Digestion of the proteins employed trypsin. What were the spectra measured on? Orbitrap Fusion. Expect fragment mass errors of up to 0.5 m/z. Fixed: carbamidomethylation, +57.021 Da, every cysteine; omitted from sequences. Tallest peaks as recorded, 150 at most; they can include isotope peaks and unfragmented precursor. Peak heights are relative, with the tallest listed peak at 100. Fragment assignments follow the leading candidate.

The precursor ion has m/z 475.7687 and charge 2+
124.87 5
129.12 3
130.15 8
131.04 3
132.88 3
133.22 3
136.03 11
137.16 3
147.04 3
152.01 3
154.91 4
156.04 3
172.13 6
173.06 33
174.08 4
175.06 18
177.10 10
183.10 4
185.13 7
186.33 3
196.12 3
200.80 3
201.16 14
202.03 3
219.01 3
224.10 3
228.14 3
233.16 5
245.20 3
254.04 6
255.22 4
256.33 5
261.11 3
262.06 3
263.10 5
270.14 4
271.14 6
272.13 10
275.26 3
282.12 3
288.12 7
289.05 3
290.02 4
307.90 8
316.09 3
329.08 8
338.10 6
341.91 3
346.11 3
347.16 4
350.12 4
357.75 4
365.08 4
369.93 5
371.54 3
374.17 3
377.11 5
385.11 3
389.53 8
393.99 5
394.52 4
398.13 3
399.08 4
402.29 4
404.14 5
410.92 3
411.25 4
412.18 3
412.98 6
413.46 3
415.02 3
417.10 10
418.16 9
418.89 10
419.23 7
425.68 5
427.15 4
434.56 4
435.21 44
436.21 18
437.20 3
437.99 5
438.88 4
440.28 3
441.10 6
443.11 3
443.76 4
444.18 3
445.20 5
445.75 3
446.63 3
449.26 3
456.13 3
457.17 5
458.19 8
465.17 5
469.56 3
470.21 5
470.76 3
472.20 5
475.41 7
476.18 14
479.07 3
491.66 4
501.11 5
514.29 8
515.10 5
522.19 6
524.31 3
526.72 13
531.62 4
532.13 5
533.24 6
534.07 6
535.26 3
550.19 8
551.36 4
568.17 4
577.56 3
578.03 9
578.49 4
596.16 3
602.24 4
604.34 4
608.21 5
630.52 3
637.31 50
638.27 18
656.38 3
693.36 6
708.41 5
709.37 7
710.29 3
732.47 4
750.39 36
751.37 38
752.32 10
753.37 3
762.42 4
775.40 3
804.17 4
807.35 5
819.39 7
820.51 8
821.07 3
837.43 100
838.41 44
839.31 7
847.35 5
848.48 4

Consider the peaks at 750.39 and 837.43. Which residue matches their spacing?
Delta = 87.04; match: serine (S) (residue mass 87.03).

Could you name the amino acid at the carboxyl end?
Arginine, R.

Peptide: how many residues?
The peptide is 8 residues long.

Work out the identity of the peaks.
- 175.06: y1
- 435.21: y3
- 550.19: y4
- 637.31: y5
- 750.39: y6
- 837.43: y7
- 201.16: b2
- 183.10: b2-18
- 173.06: a2
- 436.21: y3 iso1
- 551.36: y4 iso1
- 638.27: y5 iso1
- 838.41: y7 iso1

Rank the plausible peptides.
ISLSDFLR
ID confidence: 99%
Could also be: nothing close

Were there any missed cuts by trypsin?
It has none.

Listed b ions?
b2.

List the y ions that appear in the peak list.
y1, y3, y4, y5, y6 and y7.